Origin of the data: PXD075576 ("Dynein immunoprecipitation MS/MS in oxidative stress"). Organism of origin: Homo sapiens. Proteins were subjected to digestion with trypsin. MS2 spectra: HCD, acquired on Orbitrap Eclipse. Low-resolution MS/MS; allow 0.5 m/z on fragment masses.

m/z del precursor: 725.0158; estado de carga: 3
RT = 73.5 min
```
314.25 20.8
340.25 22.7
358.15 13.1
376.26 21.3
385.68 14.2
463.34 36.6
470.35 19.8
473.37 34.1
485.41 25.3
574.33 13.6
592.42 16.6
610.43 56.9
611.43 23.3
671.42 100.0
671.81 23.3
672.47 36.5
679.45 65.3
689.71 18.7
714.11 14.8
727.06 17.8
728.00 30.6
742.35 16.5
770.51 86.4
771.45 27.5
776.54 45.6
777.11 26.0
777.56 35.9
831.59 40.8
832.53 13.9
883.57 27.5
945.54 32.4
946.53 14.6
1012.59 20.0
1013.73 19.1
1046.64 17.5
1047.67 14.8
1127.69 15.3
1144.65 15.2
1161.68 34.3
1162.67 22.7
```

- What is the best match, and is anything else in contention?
  (+304.21)-ASFC(+57.02)LEDTNC(+57.02)PTGLQR
Posterior probability: 99%

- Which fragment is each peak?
  473.37: y4+, 574.33: y5+, 671.42: y6+, 831.59: y7+, 945.54: y8+, 1046.64: y9+, 1161.68: y10+, 376.26: b1+, 463.34: b2+, 610.43: b3+, 770.51: b4+, 883.57: b5+, 1012.59: b6+, 1127.69: b7+, 671.81: b9++, 592.42: b3-H2O+, 611.43: b3+ M+1, 771.45: b4+ M+1, 832.53: y7+ M+1, 946.53: y8+ M+1, 1047.67: y9+ M+1, 1162.67: y10+ M+1

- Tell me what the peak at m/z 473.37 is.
  What appears at m/z 473.37 is y4+, namely the last 4 residues (GLQR), charge 1+.

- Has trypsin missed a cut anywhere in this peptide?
  Zero.

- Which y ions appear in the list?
  y4, y5, y6, y7, y8, y9 and y10.

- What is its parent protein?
  Lysyl oxidase homolog 4 (LOXL4, Q96JB6), residues 639 to 654.